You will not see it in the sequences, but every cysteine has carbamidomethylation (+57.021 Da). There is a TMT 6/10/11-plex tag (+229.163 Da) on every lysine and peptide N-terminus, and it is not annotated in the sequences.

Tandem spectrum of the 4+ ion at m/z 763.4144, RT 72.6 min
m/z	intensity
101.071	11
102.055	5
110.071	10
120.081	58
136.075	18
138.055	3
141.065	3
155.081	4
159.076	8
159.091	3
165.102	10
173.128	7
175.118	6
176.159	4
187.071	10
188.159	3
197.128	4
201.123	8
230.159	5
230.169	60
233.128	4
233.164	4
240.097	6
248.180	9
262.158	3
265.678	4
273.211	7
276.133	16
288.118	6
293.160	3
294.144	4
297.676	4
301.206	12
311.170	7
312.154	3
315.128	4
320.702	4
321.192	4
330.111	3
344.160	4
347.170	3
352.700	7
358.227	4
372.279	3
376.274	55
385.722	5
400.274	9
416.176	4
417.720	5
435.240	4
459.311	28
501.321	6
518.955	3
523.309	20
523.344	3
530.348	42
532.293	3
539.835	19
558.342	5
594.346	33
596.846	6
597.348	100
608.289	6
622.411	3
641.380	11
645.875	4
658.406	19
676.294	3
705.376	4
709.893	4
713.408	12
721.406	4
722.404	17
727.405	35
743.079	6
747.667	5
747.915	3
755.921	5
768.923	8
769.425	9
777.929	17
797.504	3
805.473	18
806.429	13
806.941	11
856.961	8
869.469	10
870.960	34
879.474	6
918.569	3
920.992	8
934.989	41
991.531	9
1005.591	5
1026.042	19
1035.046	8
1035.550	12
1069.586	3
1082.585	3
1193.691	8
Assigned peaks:
| m/z | ion |
|---|---|
| 101.071 | imm(Q) |
| 102.055 | imm(E) |
| 120.081 | imm(F) |
| 136.075 | imm(Y) |
| 141.065 | TG-H2O internal |
| 159.076 | TG internal |
| 173.128 | VT-CO internal |
| 187.071 | GE internal |
| 201.123 | VT internal |
| 230.159 | y2-CH4SO++ |
| 230.169 | whole tag |
| 262.158 | y2++ |
| 265.678 | y3-CH4SO++ |
| 273.211 | a1 |
| 276.133 | FQ internal |
| 288.118 | TGE internal |
| 297.676 | y3++ |
| 301.206 | b1 |
| 315.128 | GEQ internal |
| 347.170 | FQA internal |
| 372.279 | a2 |
| 376.274 | y1 |
| 400.274 | b2 |
| 416.176 | TGEQ internal |
| 435.240 | y5++ |
| 459.311 | y2-CH4SO |
| 501.321 | b3 |
| 523.309 | y2 |
| 530.348 | a4 |
| 539.835 | b6++ |
| 558.342 | b4 |
| 594.346 | y3 |
| 597.348 | b7++ |
| 645.875 | b8++ |
| 658.406 | y4-CH4SO |
| 676.294 | PYTGEQ internal |
| 705.376 | y4-NH3 |
| 721.406 | b5 |
| 722.404 | y4 |
| 727.405 | b9++ |
| 768.923 | b10-H2O++ |
| 769.425 | b10-H2O++ iso1 |
| 777.929 | b10++ |
| 805.473 | y5-CH4SO |
| 869.469 | y5 |
| 870.960 | b12++ |
| 934.989 | b13++ |
| 991.531 | b14++ |
| 1005.591 | y7-CH4SO |
| 1026.042 | b15-H2O++ |
| 1035.046 | b15++ |
| 1035.550 | b15++ iso1 |
| 1069.586 | y7 |
| 1082.585 | b16-H2O++ |
| 1193.691 | b7 |
Peptide: AVTGYKDPYTGEQISLFQAM[Oxidation]K, confident, 99%
Modified residues: oxidation on M20 | Precursor error: -3.9 ppm | Explained intensity: 78% | Backbone bonds with an ion: 19 of 20 | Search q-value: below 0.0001 | Observed mass: 3049.628 Da | Stretches of unproven order: G11-E12

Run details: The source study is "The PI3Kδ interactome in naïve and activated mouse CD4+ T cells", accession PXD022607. Organism(s): Mus musculus. The proteins were cleaved with trypsin. These are HCD spectra acquired on Q Exactive Plus.